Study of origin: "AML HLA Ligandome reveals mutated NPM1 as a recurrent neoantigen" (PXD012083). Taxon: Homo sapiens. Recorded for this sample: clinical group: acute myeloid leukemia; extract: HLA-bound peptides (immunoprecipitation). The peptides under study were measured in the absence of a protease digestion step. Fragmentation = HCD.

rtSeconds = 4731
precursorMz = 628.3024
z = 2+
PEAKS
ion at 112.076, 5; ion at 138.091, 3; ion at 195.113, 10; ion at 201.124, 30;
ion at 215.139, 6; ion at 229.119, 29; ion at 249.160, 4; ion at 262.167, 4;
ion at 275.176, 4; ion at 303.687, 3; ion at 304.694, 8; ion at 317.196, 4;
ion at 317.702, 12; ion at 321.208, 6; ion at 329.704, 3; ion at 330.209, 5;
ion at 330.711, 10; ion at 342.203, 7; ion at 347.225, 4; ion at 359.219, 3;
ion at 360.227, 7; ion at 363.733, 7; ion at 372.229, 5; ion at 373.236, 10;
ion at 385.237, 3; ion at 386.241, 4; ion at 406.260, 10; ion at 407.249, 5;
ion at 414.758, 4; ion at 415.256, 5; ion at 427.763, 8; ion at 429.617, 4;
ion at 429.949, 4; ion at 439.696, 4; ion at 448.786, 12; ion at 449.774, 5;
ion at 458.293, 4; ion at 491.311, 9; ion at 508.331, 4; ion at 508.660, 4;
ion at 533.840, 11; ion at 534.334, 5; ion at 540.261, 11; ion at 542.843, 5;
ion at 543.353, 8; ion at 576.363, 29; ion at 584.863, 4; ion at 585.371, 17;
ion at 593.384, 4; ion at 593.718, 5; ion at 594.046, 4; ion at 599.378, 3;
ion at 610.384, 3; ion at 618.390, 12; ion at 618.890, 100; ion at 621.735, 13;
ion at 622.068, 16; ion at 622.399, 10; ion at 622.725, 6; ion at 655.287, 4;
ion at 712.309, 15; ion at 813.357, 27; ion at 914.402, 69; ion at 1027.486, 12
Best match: DLITTGDFMSR
How sure: 99%
Next best: nothing close
Modifications: none; Chemical formula: C53H86N14O19S; Calculated monoisotopic mass: 1254.5914 Da; Precursor mass error: -0.9 ppm; Intensity explained: 31%; Cleavages seen: 6 of 10; Source protein: Transcription initiation factor IIB (GTF2B, Q00403); Protein positions: 207-217; Precursor neutral mass: 1254.590 Da; Order not shown by the fragments: D1-L2, F8-R11
Peak assignments: 201.124 is a2, 229.119 is b2, 342.203 is b3, 540.261 is y4, 655.287 is y5, 712.309 is y6, 813.357 is y7, 914.402 is y8, 1027.486 is y9